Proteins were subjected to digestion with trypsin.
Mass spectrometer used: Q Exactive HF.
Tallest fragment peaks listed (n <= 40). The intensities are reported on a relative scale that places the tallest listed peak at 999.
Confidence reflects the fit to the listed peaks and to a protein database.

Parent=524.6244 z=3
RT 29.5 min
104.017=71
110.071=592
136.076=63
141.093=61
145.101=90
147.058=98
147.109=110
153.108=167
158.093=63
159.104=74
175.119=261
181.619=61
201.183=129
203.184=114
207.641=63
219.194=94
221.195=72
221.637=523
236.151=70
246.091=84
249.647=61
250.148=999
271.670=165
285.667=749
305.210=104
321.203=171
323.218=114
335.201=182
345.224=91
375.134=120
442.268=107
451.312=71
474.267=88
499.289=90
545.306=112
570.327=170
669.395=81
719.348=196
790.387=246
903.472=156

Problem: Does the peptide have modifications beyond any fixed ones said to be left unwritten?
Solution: Yes, list an iTRAQ 8-plex tag on the N-terminus and propionamide on C7.

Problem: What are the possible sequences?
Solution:
#1 [+304.2054]-HGAVLAC[+71.0371]AEVAR | 90%

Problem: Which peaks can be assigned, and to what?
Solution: 110.071 imm H, 158.093 y1-NH3+, 175.119 y1+, 221.637 b1++, 246.091 int(AC[+71.0371]), 250.148 b2++, 285.667 b3++, 305.210 whole tag, 335.201 b4++, 345.224 y3+, 375.134 int(C[+71.0371]AE), 442.268 b1+, 474.267 y4+, 499.289 b2+, 545.306 y5+, 570.327 b3+, 669.395 b4+, 719.348 y6+, 790.387 y7+, 903.472 y8+

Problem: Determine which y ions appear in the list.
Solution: y1, y3, y4, y5, y6, y7 and y8.

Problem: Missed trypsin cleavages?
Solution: Count: 0.

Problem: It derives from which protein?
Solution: Tubulin-specific chaperone D (TBCD, A0A452FBF4), residues 627 to 638; the same sequence is also encoded elsewhere (other genes: 1).

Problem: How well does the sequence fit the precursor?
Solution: The computed m/z is 524.6258; the error is therefore -2.7 ppm.